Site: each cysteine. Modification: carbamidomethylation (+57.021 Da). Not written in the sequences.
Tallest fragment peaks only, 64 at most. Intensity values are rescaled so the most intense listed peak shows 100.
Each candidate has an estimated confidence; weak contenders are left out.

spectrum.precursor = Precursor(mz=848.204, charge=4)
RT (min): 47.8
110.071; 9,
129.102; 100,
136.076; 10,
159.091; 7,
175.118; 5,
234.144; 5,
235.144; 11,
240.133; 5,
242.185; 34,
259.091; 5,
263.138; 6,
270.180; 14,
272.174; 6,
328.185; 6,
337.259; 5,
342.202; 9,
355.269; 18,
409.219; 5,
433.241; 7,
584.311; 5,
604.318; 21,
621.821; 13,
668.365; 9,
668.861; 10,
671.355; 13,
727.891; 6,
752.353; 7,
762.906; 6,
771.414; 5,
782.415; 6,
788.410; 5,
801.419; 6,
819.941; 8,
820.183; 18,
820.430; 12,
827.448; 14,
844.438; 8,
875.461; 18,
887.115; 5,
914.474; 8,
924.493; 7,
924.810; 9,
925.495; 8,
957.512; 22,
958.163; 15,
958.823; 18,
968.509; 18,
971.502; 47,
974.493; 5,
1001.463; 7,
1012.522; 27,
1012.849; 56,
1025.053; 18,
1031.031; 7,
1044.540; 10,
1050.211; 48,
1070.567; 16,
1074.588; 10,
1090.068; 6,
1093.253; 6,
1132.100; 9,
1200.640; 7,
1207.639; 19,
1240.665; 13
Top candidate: IKIYTLEEHDVLSVWVEKHVGSPAHLAYR, 0.99
Molecular formula: C157H241N41O43
Explained intensity: 60%
Protein: Acetyl-coenzyme A thioesterase (ACOT12, Q8WYK0)
Organism: Homo sapiens
Residues the ladder does not order: I1-K2, T5-E8, V16-E17, P23-L26, A27-Y28
Peak identities: 175.118 y1 +R, 409.219 y3 +AY, 827.448 y7, 914.474 y8 +S, 971.502 y9 +G, 1070.567 y10 +V, 1207.639 y11 +H, 604.318 y11^2+, 668.365 y12^2+ +K, 782.415 y14^2+ +VE, 875.461 y15^2+ +W, 968.509 y17^2+ +SV, 1025.053 y18^2+ +L, 1074.588 y19^2+ +V, 1132.100 y20^2+ +D, 1200.640 y21^2+ +H, 958.163 y25^3+, 1012.522 y26^3+ +Y, 1050.211 y27^3+ +I, 242.185 b2 +IK, 355.269 b3 +I, 621.821 b10^2+, 671.355 b11^2+ +V, 727.891 b12^2+ +L, 771.414 b13^2+ +S, 337.259 b3-18, 762.906 b13-17^2+, 259.091 internal EE, 328.185 internal DVL, 110.071 Imm-H, 136.076 Imm-Y, 159.091 Imm-W, 668.861 y12^2+ isotope, 1012.849 y26^3+ isotope

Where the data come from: The sample was taken from Homo sapiens. The digesting enzyme was trypsin. Fragmentation type: HCD.